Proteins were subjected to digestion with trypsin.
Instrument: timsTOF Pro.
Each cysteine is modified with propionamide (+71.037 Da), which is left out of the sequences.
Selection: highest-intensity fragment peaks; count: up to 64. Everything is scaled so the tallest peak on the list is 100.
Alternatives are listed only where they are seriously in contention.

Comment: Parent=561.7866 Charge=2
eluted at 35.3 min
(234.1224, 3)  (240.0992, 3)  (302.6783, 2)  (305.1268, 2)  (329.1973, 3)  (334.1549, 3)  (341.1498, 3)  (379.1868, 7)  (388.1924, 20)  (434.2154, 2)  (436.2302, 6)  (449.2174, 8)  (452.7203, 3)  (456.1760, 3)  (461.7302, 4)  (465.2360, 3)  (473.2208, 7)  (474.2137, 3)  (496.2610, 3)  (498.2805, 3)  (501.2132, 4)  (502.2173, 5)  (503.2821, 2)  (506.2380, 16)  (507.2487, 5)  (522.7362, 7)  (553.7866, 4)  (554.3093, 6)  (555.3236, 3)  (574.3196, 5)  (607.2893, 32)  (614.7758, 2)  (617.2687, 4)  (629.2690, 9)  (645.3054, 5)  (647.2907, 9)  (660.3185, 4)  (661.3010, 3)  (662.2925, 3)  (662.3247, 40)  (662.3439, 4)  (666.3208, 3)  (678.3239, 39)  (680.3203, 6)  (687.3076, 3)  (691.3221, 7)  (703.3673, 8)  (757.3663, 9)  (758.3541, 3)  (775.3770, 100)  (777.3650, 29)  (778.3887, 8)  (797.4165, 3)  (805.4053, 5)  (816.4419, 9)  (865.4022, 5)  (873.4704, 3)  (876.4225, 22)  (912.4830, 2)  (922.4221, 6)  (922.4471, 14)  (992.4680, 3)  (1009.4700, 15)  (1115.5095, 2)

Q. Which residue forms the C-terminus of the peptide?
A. K, lysine.

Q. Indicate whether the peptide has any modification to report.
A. Modifications to report: none.

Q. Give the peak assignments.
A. 449.2174 y3+ +CQK; 506.2380 y4+ +G; 607.2893 y5+ +T; 678.3239 y6+ +A; 775.3770 y7+ +P; 388.1924 y7++; 922.4471 y8+ +F; 461.7302 y8++; 1009.4700 y9+ +S; 660.3185 y6-H2O+; 661.3010 y6-NH3+; 757.3663 y7-H2O+; 758.3541 y7-NH3+; 379.1868 y7-H2O++; 452.7203 y8-H2O++; 501.2132 PATGC internal; 629.2690 PATGCQ internal

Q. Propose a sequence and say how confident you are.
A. ISFPATGCQK, probability 99%

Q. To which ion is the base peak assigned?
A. m/z: 775.3770 | Ion: y7+ | Description: the last 7 residues (PATGCQK), charge 1+